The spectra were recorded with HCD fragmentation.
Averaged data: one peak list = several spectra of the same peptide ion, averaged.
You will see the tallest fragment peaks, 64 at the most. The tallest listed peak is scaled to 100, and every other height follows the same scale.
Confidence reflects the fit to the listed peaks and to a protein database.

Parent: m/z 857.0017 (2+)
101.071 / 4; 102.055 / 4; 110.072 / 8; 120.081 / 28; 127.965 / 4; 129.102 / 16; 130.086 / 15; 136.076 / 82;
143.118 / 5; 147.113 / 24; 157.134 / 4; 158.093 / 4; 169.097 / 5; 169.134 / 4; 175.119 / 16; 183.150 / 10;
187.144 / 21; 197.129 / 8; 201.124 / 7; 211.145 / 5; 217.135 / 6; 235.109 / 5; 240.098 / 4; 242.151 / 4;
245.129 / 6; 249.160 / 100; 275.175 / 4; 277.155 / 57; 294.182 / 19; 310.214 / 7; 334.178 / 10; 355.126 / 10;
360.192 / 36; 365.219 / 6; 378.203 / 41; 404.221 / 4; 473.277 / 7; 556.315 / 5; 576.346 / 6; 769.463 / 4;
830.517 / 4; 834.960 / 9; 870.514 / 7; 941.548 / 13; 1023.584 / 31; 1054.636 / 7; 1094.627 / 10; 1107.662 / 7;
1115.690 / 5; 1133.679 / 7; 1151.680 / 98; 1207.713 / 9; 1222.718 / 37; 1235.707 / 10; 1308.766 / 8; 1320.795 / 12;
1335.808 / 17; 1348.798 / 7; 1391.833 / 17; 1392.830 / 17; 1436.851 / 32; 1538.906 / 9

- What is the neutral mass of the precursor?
  1711.989 Da, which is the difference m/z − 1.00728 multiplied by 2.

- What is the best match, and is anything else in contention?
  YITLAPIATVLGLAFK, carrying a sodium ion in place of a proton (+21.982 Da) at an undetermined site
Conf.: 99%
Also possible: none found

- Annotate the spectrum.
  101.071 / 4 unknown; 102.055 / 4 unknown; 110.072 / 8 unknown; 120.081 / 28 F immonium; 127.965 / 4 unknown; 129.102 / 16 unknown; 130.086 / 15 unknown; 136.076 / 82 Y immonium;
143.118 / 5 unknown; 147.113 / 24 unknown; 157.134 / 4 unknown; 158.093 / 4 unknown; 169.097 / 5 y(1); 169.134 / 4 unknown; 175.119 / 16 unknown; 183.150 / 10 internal-PI-CO;
187.144 / 21 unknown; 197.129 / 8 unknown; 201.124 / 7 internal-TV; 211.145 / 5 internal-PI; 217.135 / 6 unknown; 235.109 / 5 unknown; 240.098 / 4 unknown; 242.151 / 4 internal-GLA;
245.129 / 6 unknown; 249.160 / 100 a(2); 275.175 / 4 unknown; 277.155 / 57 b(2); 294.182 / 19 unknown; 310.214 / 7 unknown; 334.178 / 10 unknown; 355.126 / 10 unknown;
360.192 / 36 b(3)-H2O; 365.219 / 6 unknown; 378.203 / 41 b(3); 404.221 / 4 unknown; 473.277 / 7 b(4)-H2O; 556.315 / 5 unknown; 576.346 / 6 y(11)(2+); 769.463 / 4 y(7);
830.517 / 4 unknown; 834.960 / 9 unknown; 870.514 / 7 y(8); 941.548 / 13 y(9); 1023.584 / 31 unknown; 1054.636 / 7 y(10); 1094.627 / 10 unknown; 1107.662 / 7 unknown;
1115.690 / 5 unknown; 1133.679 / 7 y(11)-H2O; 1151.680 / 98 y(11); 1207.713 / 9 unknown; 1222.718 / 37 y(12); 1235.707 / 10 unknown; 1308.766 / 8 unknown; 1320.795 / 12 unknown;
1335.808 / 17 y(13); 1348.798 / 7 unknown; 1391.833 / 17 unknown; 1392.830 / 17 unknown; 1436.851 / 32 y(14); 1538.906 / 9 unknown

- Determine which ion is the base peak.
  Peak m/z 249.160 -> a(2): the first 2 residues (YI), charge 1+, minus CO.

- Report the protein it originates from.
  Acyl-coenzyme A dehydrogenase (fadE, Q47146), residues 279 to 294.

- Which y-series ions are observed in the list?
  y1, y7, y8, y9, y10, y11, y12, y13 and y14.

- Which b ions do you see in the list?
  b2 and b3.